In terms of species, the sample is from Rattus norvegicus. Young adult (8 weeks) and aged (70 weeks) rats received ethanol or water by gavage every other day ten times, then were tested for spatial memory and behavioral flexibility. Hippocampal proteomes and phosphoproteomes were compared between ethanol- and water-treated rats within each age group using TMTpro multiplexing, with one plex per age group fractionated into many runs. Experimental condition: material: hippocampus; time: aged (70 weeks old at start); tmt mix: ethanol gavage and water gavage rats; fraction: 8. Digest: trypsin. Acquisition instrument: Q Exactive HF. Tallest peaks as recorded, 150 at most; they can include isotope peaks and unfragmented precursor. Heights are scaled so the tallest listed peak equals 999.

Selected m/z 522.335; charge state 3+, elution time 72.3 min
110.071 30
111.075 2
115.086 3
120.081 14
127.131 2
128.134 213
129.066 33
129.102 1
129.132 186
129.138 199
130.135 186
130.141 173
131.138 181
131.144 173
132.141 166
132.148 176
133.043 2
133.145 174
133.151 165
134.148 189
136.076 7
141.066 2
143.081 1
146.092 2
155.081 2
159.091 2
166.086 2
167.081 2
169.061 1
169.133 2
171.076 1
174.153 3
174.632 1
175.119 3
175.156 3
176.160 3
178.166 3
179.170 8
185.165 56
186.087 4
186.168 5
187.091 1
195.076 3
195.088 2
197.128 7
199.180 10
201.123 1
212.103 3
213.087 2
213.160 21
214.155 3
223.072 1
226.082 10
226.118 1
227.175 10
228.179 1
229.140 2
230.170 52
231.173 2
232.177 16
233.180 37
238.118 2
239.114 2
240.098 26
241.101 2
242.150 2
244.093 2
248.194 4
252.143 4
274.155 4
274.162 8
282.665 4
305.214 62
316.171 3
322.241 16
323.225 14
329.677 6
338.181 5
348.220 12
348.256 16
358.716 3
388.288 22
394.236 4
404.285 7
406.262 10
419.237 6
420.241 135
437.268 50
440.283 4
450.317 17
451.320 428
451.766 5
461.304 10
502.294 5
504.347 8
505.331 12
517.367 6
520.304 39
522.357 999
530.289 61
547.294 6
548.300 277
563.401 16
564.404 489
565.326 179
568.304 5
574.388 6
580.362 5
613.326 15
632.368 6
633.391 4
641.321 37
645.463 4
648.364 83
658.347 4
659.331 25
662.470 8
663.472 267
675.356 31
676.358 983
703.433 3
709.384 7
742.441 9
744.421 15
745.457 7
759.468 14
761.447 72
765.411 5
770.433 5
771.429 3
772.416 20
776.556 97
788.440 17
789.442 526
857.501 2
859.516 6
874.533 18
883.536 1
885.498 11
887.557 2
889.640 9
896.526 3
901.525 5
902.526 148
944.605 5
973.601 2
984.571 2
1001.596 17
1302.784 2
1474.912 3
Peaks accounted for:
451.320	y1 +K[TMTpro]
564.404	y2 +L
663.472	y3 +V
776.556	y4 +L
889.640	y5 +L
420.241	b1 +[TMTpro]-D
548.300	b2 +Q
676.358	b3 +Q
789.442	b4 +L
902.526	b5 +L
1001.596	b6 +V
645.463	y3-H2O
530.289	b2-H2O
658.347	b3-H2O
659.331	b3-NH3
772.416	b4-NH3
885.498	b5-NH3
984.571	b6-NH3
520.304	a2
648.364	a3
761.447	a4
874.533	a5
973.601	a6
185.165	int LV-CO
199.180	int LL-CO
213.160	int LV
214.155	int QL-CO
227.175	int LL
242.150	int QL
305.214	tag ion
127.131	tag reporter
128.134	tag reporter
129.132	tag reporter
129.138	tag reporter
130.135	tag reporter
130.141	tag reporter
131.138	tag reporter
131.144	tag reporter
132.141	tag reporter
132.148	tag reporter
133.145	tag reporter
133.151	tag reporter
134.148	tag reporter
186.168	int LV-CO M+1
228.179	int LL M+1
Possible sequences:
* [TMTpro]-DQQLLVLK[TMTpro] - 0.99
Calculated mass: 1563.9845 Da; Intensity explained: 75%; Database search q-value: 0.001; Neutral mass: 1563.983 Da